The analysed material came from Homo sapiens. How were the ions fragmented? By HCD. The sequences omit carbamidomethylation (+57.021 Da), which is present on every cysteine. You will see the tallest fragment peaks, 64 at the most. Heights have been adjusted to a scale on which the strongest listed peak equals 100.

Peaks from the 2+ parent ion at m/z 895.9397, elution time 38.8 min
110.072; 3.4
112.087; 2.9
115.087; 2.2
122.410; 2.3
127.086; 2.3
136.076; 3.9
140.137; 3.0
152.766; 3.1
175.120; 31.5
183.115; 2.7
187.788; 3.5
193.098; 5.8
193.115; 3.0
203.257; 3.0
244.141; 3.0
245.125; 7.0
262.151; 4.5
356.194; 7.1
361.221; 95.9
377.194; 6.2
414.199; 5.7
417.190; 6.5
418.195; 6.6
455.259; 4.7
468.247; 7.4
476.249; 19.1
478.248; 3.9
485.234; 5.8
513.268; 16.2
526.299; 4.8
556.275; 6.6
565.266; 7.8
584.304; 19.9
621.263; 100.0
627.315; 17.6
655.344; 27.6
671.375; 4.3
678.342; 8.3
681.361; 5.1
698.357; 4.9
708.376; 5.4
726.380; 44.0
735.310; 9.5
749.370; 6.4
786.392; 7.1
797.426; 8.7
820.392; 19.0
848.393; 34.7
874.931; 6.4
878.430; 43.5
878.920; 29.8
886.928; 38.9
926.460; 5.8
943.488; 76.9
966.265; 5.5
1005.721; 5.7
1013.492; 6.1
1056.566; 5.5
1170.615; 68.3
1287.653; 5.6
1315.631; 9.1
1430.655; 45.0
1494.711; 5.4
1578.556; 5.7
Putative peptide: GYREDNIPQLEDVSR
ID confidence: 99%
Mods: none | Elemental formula: C75H119N23O28 | Calculated monoisotopic mass: 1789.8595 Da | Mass error: +3.0 ppm | Share of listed intensity explained: 59% | From protein: Tyrosine 3-monooxygenase (TH, P07101) | Protein's organism: Homo sapiens | Order taken from the database: G1-R3, E4-D5, P8-E11
Peaks accounted for:
immonium R-NH3	112.087
immonium Y	136.076
y1	175.120
a2	193.098
y2-H2O	244.141
y2-NH3	245.125
y2	262.151
y3	361.221
b3	377.194
internal PQLE	468.247
y4	476.249
b5	621.263
b6	735.310
b7	848.393
prec-H2O^2	886.928
y8-NH3	926.460
y8	943.488
y9	1056.566
y10	1170.615
b11	1315.631
b12	1430.655